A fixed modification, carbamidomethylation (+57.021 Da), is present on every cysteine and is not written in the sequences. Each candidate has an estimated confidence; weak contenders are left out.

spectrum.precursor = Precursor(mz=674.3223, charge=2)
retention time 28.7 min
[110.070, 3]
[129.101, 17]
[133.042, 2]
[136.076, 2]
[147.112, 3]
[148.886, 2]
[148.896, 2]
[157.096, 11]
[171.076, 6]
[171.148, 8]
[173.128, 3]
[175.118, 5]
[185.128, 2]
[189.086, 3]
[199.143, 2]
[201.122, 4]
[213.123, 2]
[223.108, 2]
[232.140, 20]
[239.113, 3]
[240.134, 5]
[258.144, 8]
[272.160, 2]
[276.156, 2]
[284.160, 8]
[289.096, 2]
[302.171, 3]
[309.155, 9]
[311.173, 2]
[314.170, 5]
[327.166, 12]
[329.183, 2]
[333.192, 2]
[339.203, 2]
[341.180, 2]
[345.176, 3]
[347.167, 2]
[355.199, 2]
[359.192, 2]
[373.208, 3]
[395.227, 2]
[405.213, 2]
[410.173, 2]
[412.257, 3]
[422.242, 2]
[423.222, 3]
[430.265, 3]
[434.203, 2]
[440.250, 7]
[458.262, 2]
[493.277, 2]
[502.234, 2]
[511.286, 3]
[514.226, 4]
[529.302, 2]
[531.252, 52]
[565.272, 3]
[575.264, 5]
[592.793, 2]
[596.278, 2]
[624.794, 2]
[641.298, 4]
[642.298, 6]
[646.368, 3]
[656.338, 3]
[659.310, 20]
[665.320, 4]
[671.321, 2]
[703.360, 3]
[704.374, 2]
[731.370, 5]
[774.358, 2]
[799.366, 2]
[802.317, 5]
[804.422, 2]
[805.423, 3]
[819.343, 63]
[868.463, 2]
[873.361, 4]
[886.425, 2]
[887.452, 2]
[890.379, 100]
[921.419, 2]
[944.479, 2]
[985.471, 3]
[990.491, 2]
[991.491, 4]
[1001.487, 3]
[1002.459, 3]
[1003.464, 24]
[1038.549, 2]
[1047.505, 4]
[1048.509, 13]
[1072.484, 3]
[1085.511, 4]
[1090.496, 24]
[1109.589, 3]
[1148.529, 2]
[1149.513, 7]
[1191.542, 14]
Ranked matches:
* GVTSLACQPSDGR, almost certain
Modified residues: only the fixed ones
Theoretical neutral mass: 1346.6249 Da
Mass error: +3.8 ppm
Explained intensity: 74%
Bonds covered: 11 of 12
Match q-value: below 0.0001
Source protein: NLE (NUC135) domain-containing protein (TGME49_309950, S8EYN2)
Position in protein: 435-447
Stretches of unproven order: G1-V2
Assigned peaks:
129.101: a2
133.042: imm(C(cam))
157.096: b2
171.076: internal TS-H2O
173.128: internal VT-CO
175.118: y1
185.128: internal LA
189.086: internal TS
201.122: internal VT
232.140: y2
240.134: b3-H2O
258.144: b3
272.160: internal SLA
284.160: internal TSL-H2O
289.096: internal CQ
302.171: internal TSL
327.166: b4-H2O
345.176: b4
347.167: y3
373.208: internal TSLA
410.173: y7++
430.265: a5
434.203: y4
440.250: b5-H2O
458.262: b5
502.234: y9++
511.286: b6-H2O
514.226: y5-NH3
529.302: b6
531.252: y5
596.278: y11++
641.298: y6-H2O
659.310: y6
665.320: prec-H2O++
671.321: b7-H2O
799.366: b8-H2O
802.317: y7-NH3
819.343: y7
873.361: y8-NH3
890.379: y8
985.471: y9-H2O
1001.487: b10
1003.464: y9
1072.484: y10-H2O
1090.496: y10
1191.542: y11

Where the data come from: Taxon: Toxoplasma gondii ME49. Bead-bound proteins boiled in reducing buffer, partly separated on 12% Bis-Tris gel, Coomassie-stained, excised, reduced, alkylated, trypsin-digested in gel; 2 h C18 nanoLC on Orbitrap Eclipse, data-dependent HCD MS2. Sample conditions: strain: ME49; extract: in-gel tryptic digest. Protease for the digest: trypsin. What were the spectra measured on? Orbitrap Eclipse.